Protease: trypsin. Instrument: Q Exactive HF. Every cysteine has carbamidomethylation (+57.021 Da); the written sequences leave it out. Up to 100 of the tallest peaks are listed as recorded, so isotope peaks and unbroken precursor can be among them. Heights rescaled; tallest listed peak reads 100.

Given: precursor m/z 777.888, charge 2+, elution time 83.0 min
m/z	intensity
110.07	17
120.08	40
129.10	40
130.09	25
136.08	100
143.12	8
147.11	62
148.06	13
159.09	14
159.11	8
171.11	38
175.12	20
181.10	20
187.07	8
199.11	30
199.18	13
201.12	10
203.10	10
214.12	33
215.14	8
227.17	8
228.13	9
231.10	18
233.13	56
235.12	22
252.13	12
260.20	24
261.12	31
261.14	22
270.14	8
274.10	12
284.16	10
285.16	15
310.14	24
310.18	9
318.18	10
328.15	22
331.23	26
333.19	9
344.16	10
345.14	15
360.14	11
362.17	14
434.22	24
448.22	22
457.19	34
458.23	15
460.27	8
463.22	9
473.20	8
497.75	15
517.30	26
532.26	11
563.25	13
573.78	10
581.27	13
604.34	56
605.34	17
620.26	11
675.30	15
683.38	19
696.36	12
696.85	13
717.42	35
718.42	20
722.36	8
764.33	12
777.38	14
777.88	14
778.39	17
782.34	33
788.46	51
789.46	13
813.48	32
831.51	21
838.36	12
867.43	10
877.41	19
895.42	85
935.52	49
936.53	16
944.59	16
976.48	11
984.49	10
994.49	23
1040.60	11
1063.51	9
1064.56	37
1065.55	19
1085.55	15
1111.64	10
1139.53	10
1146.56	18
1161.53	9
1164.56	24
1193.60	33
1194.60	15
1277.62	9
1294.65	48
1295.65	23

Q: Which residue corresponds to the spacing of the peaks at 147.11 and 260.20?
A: For a gap of 113.09, the match is leucine or isoleucine (L/I), with residue mass 113.08.

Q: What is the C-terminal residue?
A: Lysine, written K.

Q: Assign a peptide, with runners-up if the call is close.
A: YPTEEFALSGEALK
Conf.: firm

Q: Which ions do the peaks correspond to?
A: [(120.08, "immonium F"), (129.10, "y1-18"), (130.09, "y1-17"), (136.08, "immonium Y"), (147.11, "y1"), (233.13, "a2"), (260.20, "y2"), (310.14, "internal-PTE-18"), (328.15, "internal-PTE"), (331.23, "y3"), (344.16, "b3-18"), (345.14, "internal-SGEA"), (360.14, "internal-TEE"), (362.17, "b3"), (457.19, "internal-PTEE"), (460.27, "y4"), (473.20, "b4-18"), (517.30, "y5"), (604.34, "y6"), (605.34, "y6 M+1"), (620.26, "b5"), (675.30, "internal-PTEEFA"), (696.36, "y13^2+"), (717.42, "y7"), (718.42, "y7 M+1"), (788.46, "y8"), (789.46, "y8 M+1"), (838.36, "b7"), (935.52, "y9"), (936.53, "y9 M+1"), (1064.56, "y10"), (1193.60, "y11"), (1194.60, "y11 M+1"), (1277.62, "y12-17"), (1294.65, "y12"), (1295.65, "y12 M+1")]